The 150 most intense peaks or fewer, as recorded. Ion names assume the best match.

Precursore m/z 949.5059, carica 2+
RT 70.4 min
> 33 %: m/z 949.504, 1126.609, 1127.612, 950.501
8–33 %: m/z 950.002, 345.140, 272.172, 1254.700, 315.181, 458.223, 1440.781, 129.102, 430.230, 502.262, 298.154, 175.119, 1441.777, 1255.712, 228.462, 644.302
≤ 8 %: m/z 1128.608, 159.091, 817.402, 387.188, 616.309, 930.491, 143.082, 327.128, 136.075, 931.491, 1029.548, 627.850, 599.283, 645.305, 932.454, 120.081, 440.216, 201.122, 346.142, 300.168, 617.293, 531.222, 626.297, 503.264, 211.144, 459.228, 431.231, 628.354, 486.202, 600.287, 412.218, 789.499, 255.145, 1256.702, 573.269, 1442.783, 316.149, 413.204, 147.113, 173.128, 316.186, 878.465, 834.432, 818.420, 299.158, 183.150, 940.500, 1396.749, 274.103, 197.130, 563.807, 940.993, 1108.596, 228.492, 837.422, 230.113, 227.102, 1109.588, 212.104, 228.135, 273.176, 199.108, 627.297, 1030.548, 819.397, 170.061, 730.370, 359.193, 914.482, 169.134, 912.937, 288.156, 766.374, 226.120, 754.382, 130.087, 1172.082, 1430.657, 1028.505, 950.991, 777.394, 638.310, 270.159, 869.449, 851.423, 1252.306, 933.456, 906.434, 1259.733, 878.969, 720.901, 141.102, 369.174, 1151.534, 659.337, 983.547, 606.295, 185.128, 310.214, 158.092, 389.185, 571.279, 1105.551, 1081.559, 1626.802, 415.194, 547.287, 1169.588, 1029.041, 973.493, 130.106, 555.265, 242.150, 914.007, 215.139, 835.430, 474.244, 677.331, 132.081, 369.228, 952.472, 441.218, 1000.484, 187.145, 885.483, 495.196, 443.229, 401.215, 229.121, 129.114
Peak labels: 175.119 [y1 +R], 272.172 [y2 +P], 401.215 [y3 +E], 502.262 [y4 +T], 617.293 [y5 +D], 730.370 [y6 +I], 817.402 [y7 +S], 930.491 [y8 +L], 1029.548 [y9 +V], 1126.609 [y10 +P], 563.807 [y10²⁺], 1254.700 [y11 +K], 627.850 [y11²⁺], 1440.781 [y12 +W], 720.901 [y12²⁺], 878.465 [y15²⁺ +SDI], 143.082 [b2 +AA], 230.113 [b3 +S], 345.140 [b4 +D], 458.223 [b5 +I], 644.302 [b6 +W], 869.449 [b8 +KP], 1396.749 [b13], 158.092 [y1-NH3], 255.145 [y2-NH3], 599.283 [y5-H2O], 1108.596 [y10-H2O], 212.104 [b3-H2O], 327.128 [b4-H2O], 440.216 [b5-H2O], 626.297 [b6-H2O], 754.382 [b7-H2O], 430.230 [a5], 616.309 [a6], 940.500 [prec-H2O²⁺], 949.504 [prec²⁺], 169.134 [int PV-CO], 173.128 [int LS-CO], 197.130 [int PV], 199.108 [int EP-CO], 201.122 [int LS], 227.102 [int EP], 274.103 [int ASD], 300.168 [int IW], 310.214 [int PVL], 315.181 [int WK], 316.149 [int SDI], 387.188 [int ASDI], 415.194 [int DIW], 129.114 [Imm-R], 159.091 [Imm-W], 273.176 [y2 isotope], 316.186 [int WK isotope], 346.142 [b4 isotope], 431.231 [a5 isotope], 441.218 [b5-H2O isotope], 459.228 [b5 isotope], 503.264 [y4 isotope], 600.287 [y5-H2O isotope], 627.297 [b6-H2O isotope], 628.354 [y11²⁺ isotope], 645.305 [b6 isotope], 878.969 [y15²⁺ isotope], 931.491 [y8 isotope], 950.002 [prec²⁺ isotope], 950.501 [prec²⁺ 2nd isotope], 1030.548 [y9 isotope], 1127.612 [y10 isotope], 1128.608 [y10 2nd isotope], 1255.712 [y11 isotope], 1441.777 [y12 isotope], 1442.783 [y12 2nd isotope]
Interpretation: AASDIWKPVLSIDTEPR
Estimated probability: 0.99
Next best: none
PTMs: none; Molecular formula: C85H136N22O27; Calculated mass: 1896.9945 Da; Share of listed intensity explained: 82%; Cleavages seen: 15 of 16; Precursor neutral mass: 1896.997 Da; Residues whose order the peaks leave open: none

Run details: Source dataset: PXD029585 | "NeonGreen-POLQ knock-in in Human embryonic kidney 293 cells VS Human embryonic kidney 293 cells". The origin of the sample is Homo sapiens. Proteins were cut into peptides with trypsin. For these measurements the instrument was Orbitrap Exploris 480 and fragmentation was done by HCD.